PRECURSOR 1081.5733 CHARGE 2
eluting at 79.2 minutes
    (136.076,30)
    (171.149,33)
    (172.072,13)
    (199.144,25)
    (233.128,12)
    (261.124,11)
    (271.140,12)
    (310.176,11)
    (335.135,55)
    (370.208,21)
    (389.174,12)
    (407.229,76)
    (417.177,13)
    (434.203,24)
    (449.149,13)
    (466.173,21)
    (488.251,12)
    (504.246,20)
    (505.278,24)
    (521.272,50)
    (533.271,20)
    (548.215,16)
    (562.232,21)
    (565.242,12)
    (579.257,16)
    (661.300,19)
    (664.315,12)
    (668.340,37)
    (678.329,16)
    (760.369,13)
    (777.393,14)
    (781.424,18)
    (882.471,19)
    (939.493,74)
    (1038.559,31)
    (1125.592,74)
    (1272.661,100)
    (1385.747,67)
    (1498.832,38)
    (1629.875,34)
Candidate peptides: {"VVNGYMLLFSVGTLFNPYK": "secure"}
Modified residues: none; Molecular formula: C104H156N22O26S; Monoisotopic mass: 2161.1282 Da; Mass error: +1.8 ppm; Intensity explained: 87%; Bond coverage: 15 of 18; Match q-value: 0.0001; Order not shown by the fragments: N3-G4, Y18-K19
Peak annotations: 136.076 = Imm-Y; 171.149 = a2; 172.072 = int. NG; 199.144 = b2; 233.128 = int. PY-CO; 261.124 = int. PY; 271.140 = int. VNG; 310.176 = y2; 335.135 = int. NGY; 370.208 = b4; 407.229 = y3; 434.203 = int. VNGY; 466.173 = int. NGYM; 504.246 = y4-NH3; 505.278 = a5; 521.272 = y4; 533.271 = b5; 664.315 = b6; 668.340 = y5; 760.369 = b7-NH3; 777.393 = b7; 781.424 = y6; 882.471 = y7; 939.493 = y8; 1038.559 = y9; 1125.592 = y10; 1272.661 = y11; 1385.747 = y12; 1498.832 = y13; 1629.875 = y14

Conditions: Sample details: organism: Metallosphaera javensis; material: whole cells; treatment: none (host monoculture). Protein digestion was performed with trypsin. Instrument = Orbitrap Exploris 480; fragmentation = HCD.